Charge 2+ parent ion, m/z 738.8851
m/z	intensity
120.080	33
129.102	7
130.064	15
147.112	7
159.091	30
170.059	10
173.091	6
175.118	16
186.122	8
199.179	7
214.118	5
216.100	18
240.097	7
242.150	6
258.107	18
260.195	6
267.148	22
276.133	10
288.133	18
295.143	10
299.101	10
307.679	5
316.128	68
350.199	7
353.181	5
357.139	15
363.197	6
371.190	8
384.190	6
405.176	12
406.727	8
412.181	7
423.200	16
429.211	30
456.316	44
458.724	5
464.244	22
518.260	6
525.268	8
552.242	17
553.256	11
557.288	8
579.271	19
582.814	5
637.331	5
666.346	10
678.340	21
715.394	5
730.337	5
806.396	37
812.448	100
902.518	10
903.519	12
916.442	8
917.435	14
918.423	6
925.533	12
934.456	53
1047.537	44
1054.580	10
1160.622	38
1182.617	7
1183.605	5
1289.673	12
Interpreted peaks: 147.11 (y_1 +K), 260.20 (y_2 +L), 456.32 (y_4 +PV), 715.39 (y_7 +GSD), 812.45 (y_8 +P), 406.73 (y_8 2+), 925.53 (y_9 +L), 1054.58 (y_10 +E), 295.14 (b_2 +FF), 423.20 (b_3 +Q), 552.24 (b_4 +E), 129.10 (y_1-H2O), 582.81 (y_11-H2O 2+), 267.15 (a_2), 353.18 (int. QEL-H2O), 357.14 (int. PGSD), 371.19 (int. QEL), 405.18 (int. FQE), 518.26 (int. FQEL), 553.26 (int. PGSDPV), 120.08 (imm(F))
Peptide: FFQELPGSDPVLK (confidence 0.90)
Monoisotopic mass: 1475.7660 Da; Precursor mass error: -7.0 ppm; Intensity explained: 35%; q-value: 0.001; Measured neutral mass: 1475.756 Da
Probable second peptide in the scan: WELLQQVDTSTR, charge 2, m/z 738.38; its peaks: 175.12 (y_1), 316.13 (b_2), 363.20 (y_3), 429.21 (b_3), 464.24 (y_4), 579.27 (y_5), 678.34 (y_6), 806.40 (y_7), 934.46 (y_8), 1047.54 (y_9), 1160.62 (y_10)

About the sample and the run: The sample originates from Canis lupus lupus. Sample conditions: material: periodontal ligament stem cells. Proteins were proteolysed with trypsin. The instrument was Q Exactive.